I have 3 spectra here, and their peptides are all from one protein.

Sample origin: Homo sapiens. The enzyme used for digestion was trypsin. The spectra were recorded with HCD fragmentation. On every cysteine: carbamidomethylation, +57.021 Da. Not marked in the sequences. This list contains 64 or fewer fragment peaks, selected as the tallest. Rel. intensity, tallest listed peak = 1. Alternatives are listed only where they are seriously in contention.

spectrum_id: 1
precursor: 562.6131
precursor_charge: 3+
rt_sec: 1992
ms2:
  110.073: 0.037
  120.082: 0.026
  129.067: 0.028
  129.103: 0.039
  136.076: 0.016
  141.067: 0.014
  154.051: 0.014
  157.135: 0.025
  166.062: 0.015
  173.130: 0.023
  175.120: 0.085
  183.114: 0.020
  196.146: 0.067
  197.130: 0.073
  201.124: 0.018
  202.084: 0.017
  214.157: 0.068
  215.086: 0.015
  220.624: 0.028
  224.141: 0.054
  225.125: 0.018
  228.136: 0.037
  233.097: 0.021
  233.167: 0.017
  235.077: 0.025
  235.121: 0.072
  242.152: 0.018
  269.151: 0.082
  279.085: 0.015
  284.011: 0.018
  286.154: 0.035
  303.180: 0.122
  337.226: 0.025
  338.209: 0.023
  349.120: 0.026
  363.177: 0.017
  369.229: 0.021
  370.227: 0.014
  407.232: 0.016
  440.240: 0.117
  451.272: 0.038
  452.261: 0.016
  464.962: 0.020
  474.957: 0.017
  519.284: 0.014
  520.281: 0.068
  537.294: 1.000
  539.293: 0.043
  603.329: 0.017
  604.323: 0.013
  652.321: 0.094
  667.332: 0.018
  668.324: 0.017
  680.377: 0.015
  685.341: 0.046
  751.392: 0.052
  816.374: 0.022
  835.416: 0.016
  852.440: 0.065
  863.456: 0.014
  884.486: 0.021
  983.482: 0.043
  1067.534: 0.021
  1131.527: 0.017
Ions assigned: y1+ at 175.120, y2+ at 303.180, y3+ at 440.240, y3++ at 220.624, y4+ at 537.294, y4++ at 269.151, y5+ at 652.321, y6+ at 751.392, y7+ at 852.440, y8+ at 983.482, b2+ at 242.152, y2-NH3+ at 286.154, y4-H2O+ at 519.284, y7-NH3+ at 835.416, b2-H2O+ at 224.141, b2-NH3+ at 225.125, b3-H2O+ at 337.226, b3-NH3+ at 338.209, b4-H2O+ at 451.272, b5-NH3+ at 539.293, b6-H2O+ at 685.341, b7-H2O+ at 816.374, b10-H2O+ at 1131.527, a2+ at 214.157, int. TV-CO at 173.130, int. TV-H2O at 183.114, int. TV at 201.124, int. NS at 202.084, int. MT-H2O at 215.086, int. LN at 228.136, int. MT at 233.097, int. SM(+15.99) at 235.077, int. PH at 235.121, int. M(+15.99)M at 279.085, int. NSM(+15.99) at 349.120, Imm-H at 110.073
Best candidate: QLLNSM(+15.99)MTVDPHQR (secure)

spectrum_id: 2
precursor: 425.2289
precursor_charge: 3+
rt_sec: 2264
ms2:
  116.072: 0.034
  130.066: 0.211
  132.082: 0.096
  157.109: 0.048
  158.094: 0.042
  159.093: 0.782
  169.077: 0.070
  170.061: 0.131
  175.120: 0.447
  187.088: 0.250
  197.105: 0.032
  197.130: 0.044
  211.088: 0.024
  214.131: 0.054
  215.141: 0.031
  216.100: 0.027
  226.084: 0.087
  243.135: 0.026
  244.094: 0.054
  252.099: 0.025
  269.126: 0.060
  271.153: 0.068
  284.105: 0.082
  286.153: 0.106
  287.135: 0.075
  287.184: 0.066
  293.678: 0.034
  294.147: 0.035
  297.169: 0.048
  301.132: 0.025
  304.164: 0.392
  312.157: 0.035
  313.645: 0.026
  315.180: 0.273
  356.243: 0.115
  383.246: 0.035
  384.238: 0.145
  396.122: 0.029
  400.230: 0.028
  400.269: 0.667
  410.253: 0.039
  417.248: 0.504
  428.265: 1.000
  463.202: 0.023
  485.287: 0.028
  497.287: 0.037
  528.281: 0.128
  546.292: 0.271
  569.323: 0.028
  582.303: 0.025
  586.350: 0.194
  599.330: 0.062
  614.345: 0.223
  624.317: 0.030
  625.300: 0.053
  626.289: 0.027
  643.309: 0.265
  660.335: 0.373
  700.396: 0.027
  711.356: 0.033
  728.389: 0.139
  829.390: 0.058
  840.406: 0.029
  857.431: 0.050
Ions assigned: y1+ at 175.120, y2+ at 304.164, y3+ at 417.248, y4+ at 546.292, y5+ at 660.335, b2+ at 214.131, b3+ at 315.180, b3++ at 158.094, b4+ at 428.265, b5+ at 614.345, b6+ at 728.389, b7+ at 857.431, y1-H2O+ at 157.109, y2-H2O+ at 286.153, y2-NH3+ at 287.135, y4-H2O+ at 528.281, y5-NH3+ at 643.309, y6-NH3+ at 829.390, b2-NH3+ at 197.105, b3-H2O+ at 297.169, b4-H2O+ at 410.253, b6-NH3+ at 711.356, b7-NH3+ at 840.406, a3+ at 287.184, a4+ at 400.269, a5+ at 586.350, a6+ at 700.396, int. TL-H2O at 197.130, int. TL at 215.141, int. NE-CO at 216.100, int. NE-H2O at 226.084, int. EI at 243.135, int. NE at 244.094, int. WN at 301.132, Imm-W at 159.093
Best candidate: RGTLWNEIER (secure)

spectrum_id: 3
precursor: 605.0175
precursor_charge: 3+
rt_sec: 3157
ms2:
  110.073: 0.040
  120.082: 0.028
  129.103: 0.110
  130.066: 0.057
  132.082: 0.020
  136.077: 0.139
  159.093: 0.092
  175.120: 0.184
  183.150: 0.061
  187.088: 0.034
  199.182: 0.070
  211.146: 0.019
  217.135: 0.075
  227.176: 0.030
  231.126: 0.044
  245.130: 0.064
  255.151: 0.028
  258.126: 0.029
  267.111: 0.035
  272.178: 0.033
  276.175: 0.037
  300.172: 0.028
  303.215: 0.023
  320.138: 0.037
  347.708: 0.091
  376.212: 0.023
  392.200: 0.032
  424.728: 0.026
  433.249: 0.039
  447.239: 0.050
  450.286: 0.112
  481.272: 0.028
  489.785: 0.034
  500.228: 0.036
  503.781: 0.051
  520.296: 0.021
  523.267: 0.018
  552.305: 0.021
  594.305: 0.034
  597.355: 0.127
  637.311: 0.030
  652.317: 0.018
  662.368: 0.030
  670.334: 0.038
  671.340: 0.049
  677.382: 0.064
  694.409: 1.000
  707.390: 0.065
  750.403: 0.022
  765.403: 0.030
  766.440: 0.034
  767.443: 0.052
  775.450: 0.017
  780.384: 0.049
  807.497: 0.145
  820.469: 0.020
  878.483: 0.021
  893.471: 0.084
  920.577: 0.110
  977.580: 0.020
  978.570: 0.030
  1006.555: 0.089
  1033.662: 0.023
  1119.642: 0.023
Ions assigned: y1+ at 175.120, y2+ at 303.215, y3+ at 450.286, y4+ at 597.355, y5+ at 694.409, y5++ at 347.708, y6+ at 807.497, y7+ at 920.577, y8+ at 1033.662, b5+ at 523.267, b6+ at 594.305, b7+ at 780.384, b8+ at 893.471, b8++ at 447.239, b9+ at 1006.555, b9++ at 503.781, b10+ at 1119.642, y3-NH3++ at 217.135, y5-NH3+ at 677.382, b4-H2O+ at 376.212, int. LP-CO at 183.150, int. LL-CO at 199.182, int. LP at 211.146, int. LL at 227.176, int. PF at 245.130, int. AW at 258.126, int. HE at 267.111, int. WL-CO at 272.178, int. FK at 276.175, int. WL at 300.172, int. PFF at 392.200, int. PFFK at 520.296, Imm-H at 110.073, Imm-F at 120.082, Imm-W at 159.093
Best candidate: GAKHEAWLLLPFFKR (secure)

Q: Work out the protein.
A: Serine/threonine-protein kinase 16 (STK16, O75716).

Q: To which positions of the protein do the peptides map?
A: GAKHEAWLLLPFFKR (89-103), RGTLWNEIER (103-112), QLLNSMMTVDPHQR (267-280).

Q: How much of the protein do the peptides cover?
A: In residues: 38 of 305, or 12%.